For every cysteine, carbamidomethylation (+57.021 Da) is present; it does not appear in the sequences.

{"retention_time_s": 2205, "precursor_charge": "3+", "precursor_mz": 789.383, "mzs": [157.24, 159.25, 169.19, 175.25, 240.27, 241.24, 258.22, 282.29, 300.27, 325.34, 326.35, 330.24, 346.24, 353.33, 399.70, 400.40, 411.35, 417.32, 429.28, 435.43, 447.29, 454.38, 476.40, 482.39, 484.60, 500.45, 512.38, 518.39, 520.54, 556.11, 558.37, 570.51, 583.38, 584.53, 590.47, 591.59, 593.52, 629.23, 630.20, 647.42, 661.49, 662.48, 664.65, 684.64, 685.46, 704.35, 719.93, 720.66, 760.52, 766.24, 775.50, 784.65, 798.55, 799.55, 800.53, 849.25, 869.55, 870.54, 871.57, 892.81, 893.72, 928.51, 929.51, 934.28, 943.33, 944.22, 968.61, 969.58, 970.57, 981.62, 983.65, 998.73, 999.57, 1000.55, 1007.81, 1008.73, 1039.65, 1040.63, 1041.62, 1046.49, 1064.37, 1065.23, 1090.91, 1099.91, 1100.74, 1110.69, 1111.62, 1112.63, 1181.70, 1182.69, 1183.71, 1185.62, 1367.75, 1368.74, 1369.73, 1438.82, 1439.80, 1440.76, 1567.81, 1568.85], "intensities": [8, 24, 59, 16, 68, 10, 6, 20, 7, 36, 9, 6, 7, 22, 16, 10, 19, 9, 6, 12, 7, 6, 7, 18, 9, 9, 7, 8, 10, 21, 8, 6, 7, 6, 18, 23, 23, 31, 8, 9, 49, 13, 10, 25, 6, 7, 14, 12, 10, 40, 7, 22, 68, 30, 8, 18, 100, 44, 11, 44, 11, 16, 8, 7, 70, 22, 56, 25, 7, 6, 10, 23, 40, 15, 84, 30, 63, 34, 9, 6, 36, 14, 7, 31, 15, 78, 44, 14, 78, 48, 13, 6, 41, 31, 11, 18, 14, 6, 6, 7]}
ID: APAIETSEEAWAAAVAHANSVDR
Confidence: firm
Modifications: none; Intensity explained: 78%
Fragment assignments:
| m/z | ion |
|---|---|
| 157.24 | y1-H2O |
| 159.25 | immonium W |
| 169.19 | b2 |
| 175.25 | y1 |
| 240.27 | b3 |
| 325.34 | a4 |
| 353.33 | b4 |
| 435.43 | y8^2 |
| 454.38 | a5 |
| 476.40 | y4 |
| 482.39 | b5 |
| 500.45 | b10^2 |
| 520.54 | y10^2 |
| 556.11 | y11^2 |
| 583.38 | b6 |
| 590.47 | y5 |
| 591.59 | y12^2 |
| 593.52 | b11^2 |
| 629.23 | b12^2 or y18^3 |
| 661.49 | y6 |
| 662.48 | y6 M+1 |
| 664.65 | b13^2 |
| 684.64 | y13^2 |
| 719.93 | y14^2 |
| 775.50 | y15-H2O^2 |
| 784.65 | y15^2 |
| 798.55 | y7 |
| 849.25 | y16^2 |
| 869.55 | y8 |
| 870.54 | y8 M+1 |
| 892.81 | y17^2 |
| 928.51 | b9 |
| 929.51 | b9 M+1 |
| 934.28 | y18-H2O^2 |
| 943.33 | y18^2 |
| 968.61 | y9 |
| 969.58 | y9 M+1 |
| 981.62 | b10-H2O |
| 998.73 | y19-H2O^2 |
| 999.57 | b10 |
| 1000.55 | b10 M+1 |
| 1007.81 | y19^2 |
| 1039.65 | y10 |
| 1040.63 | y10 M+1 |
| 1064.37 | y20^2 |
| 1099.91 | y21^2 |
| 1110.69 | y11 |
| 1111.62 | y11 M+1 |
| 1181.70 | y12 |
| 1182.69 | y12 M+1 |
| 1185.62 | b11 |
| 1367.75 | y13 |
| 1368.74 | y13 M+1 |
| 1438.82 | y14 |
| 1439.80 | y14 M+1 |
| 1567.81 | y15 |
| 1568.85 | b16 |

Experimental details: The proteins had been digested by trypsin. Instrument: Orbitrap Fusion Lumos, HCD. The fragment scans are low resolution (about ±0.5 m/z).